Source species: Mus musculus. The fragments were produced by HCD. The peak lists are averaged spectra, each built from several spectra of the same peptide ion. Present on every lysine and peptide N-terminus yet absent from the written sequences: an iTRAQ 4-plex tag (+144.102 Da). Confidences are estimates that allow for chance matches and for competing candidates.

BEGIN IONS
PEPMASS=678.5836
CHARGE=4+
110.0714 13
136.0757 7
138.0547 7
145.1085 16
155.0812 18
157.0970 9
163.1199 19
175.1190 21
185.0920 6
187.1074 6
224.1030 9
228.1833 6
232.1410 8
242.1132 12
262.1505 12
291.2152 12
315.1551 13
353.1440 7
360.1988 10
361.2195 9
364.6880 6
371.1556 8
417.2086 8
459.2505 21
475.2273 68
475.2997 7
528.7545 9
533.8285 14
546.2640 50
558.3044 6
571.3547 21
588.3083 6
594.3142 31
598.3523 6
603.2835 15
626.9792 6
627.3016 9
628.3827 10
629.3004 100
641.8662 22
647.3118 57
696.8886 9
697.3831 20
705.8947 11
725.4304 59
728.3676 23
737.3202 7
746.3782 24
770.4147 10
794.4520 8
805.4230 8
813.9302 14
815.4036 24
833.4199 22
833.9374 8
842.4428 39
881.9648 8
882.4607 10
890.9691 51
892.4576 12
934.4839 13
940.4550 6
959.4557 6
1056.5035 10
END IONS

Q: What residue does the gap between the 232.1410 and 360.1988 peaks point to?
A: The distance between the peaks is 128.0578, which fits the residue mass of glutamine (Q), 128.0586.

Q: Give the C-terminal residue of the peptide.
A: R (arginine).

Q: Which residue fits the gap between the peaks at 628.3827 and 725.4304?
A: Delta = 97.0477; match: proline (P) (residue mass 97.0528).

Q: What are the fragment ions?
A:
m/z 175.1190: y1 +R
m/z 262.1505: y2 +S
m/z 361.2195: y3 +V
m/z 571.3547: y5 +PI
m/z 628.3827: y6 +G
m/z 725.4304: y7 +P
m/z 626.9792: y16+++
m/z 232.1410: b1 +S
m/z 360.1988: b2 +Q
m/z 475.2273: b3 +D
m/z 546.2640: b4 +A
m/z 647.3118: b5 +T
m/z 746.3782: b6 +V
m/z 833.4199: b7 +S
m/z 794.4520: y8-H3PO4
m/z 533.8285: y9-H3PO4++
m/z 598.3523: y10-H3PO4++
m/z 641.8662: y11-H3PO4++
m/z 705.8947: y12-H3PO4++
m/z 770.4147: y13-H3PO4++
m/z 813.9302: y14-H3PO4++
m/z 842.4428: y15-H3PO4++
m/z 890.9691: y16-H3PO4++
m/z 934.4839: y17-H3PO4++
m/z 629.3004: b5-H2O
m/z 728.3676: b6-H2O
m/z 815.4036: b7-H2O
m/z 1056.5035: b10-H2O
m/z 805.4230: a7
m/z 155.0812: internal PG
m/z 157.0970: internal SP-CO
m/z 185.0920: internal SP
m/z 187.1074: internal VS
m/z 224.1030: internal SPG-H2O
m/z 242.1132: internal SPG
m/z 371.1556: internal PGSE
m/z 145.1085: whole tag

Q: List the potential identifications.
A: SQDATVSPGSEQSEKS(ph)PGPIVSR, probability 0.99

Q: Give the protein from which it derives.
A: Zinc finger C3HC-type protein 1 (Zc3hc1, Q80YV2), residues 328 to 350.

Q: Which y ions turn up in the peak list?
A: y1, y2, y3, y5, y6, y7 and y16.

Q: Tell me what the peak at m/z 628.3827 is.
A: Peak m/z 628.3827 -> y6: the last 6 residues (GPIVSR), charge 1+.

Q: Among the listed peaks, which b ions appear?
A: b1, b2, b3, b4, b5, b6 and b7.